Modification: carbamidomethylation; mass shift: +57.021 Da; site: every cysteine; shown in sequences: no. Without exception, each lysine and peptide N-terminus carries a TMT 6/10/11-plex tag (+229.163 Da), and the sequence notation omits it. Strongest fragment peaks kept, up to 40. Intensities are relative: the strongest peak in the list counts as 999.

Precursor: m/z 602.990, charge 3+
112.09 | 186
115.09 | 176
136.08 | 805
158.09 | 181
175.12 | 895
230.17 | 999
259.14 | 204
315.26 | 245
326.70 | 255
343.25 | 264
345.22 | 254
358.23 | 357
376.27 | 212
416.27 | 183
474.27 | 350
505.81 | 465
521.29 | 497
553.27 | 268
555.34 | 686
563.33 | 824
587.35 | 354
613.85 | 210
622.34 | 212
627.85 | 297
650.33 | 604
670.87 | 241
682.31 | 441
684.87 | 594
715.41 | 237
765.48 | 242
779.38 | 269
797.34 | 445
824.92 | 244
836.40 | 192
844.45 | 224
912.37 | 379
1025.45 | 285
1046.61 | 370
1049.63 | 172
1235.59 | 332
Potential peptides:
1. SVRPLLDDENYTR	99%
Chemical formula: C75[13C]4H128N21[15N]O26
Share of listed intensity explained: 61%
Cleavages seen: 9 of 12
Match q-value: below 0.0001
Protein's organism: Drosophila melanogaster
Observed mass: 1805.948 Da
Peaks accounted for: R-NH3 immonium 112.09 | Y immonium 136.08 | y_1-NH3 158.09 | y_1 175.12 | whole tag 230.17 | y_2-NH3 259.14 | b_4-NH3 2+ 326.70 | b_2 416.27 | b_7 2+ 505.81 | y_4 553.27 | b_3-NH3 555.34 | b_8 2+ 563.33 | b_9 2+ 627.85 | y_5 682.31 | b_10 2+ 684.87 | b_5-NH3 765.48 | y_6 797.34 | y_7 912.37 | y_8 1025.45 | y_10 1235.59

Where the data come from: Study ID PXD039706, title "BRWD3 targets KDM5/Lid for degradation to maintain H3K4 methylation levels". The biological source of the sample is Drosophila melanogaster. Recorded for this sample: material: embryos; time: 18-24 h after egg laying; extract: anti-HA immunoprecipitation; mixed conditions: BRWD3-HA IP and Oregon-R control IP, 3 replicates each. Digestion: trypsin. Peptides were fragmented with HCD and the spectra were recorded on Orbitrap Fusion.